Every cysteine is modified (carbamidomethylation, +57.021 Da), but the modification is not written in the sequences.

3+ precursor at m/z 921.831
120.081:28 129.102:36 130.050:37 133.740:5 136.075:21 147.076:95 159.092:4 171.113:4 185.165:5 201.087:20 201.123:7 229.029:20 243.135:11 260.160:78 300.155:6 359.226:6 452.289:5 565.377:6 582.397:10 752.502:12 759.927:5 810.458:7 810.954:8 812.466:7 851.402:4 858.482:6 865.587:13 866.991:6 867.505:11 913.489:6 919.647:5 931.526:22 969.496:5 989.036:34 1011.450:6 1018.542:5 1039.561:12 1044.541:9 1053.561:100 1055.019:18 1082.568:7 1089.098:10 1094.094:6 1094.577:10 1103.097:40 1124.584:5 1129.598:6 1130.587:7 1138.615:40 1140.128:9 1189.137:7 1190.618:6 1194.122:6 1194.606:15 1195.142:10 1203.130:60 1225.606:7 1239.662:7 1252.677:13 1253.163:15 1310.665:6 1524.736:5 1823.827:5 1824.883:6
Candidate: KLLNLGLITESQAHTLEDEVAEVLQ - very high
PTMs: none
Chemical formula: C121H203N31O42
Theoretical neutral mass: 2762.4702 Da
Explained intensity: 69%
Residues whose order the peaks leave open: K1-L5, G6-L7, T9-H14
Ion assignments:
b19++	1053.561
y1	147.076
y2	260.160
b22++	1203.130
b20++	1103.097
b21++	1138.615
y1-NH3	130.050
b18++	989.036
b17++	931.526
AE internal	201.087
b22-NH3++	1194.606
b8	865.587
b23++	1252.677
b7	752.502
y2-NH3	243.135
b5	582.397
b20-NH3++	1094.577
b19-H2O++	1044.541
b15++ isotope	810.954
b15++	810.458
b22-H2O++	1194.122
b16++	866.991
EVA internal	300.155
y3	359.226
b20-H2O++	1094.094
b16-NH3++	858.482
b21-H2O++	1129.598
b5-NH3	565.377
b4-NH3	452.289
b14++	759.927
LG internal	171.113

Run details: Taxon: Homo sapiens. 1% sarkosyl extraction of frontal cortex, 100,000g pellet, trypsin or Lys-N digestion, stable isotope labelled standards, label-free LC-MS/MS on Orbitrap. Sample conditions: material: frontal cortex; clinical group: Alzheimer's disease. The enzyme used for digestion was Lys-N. Measured on Orbitrap Eclipse (HCD).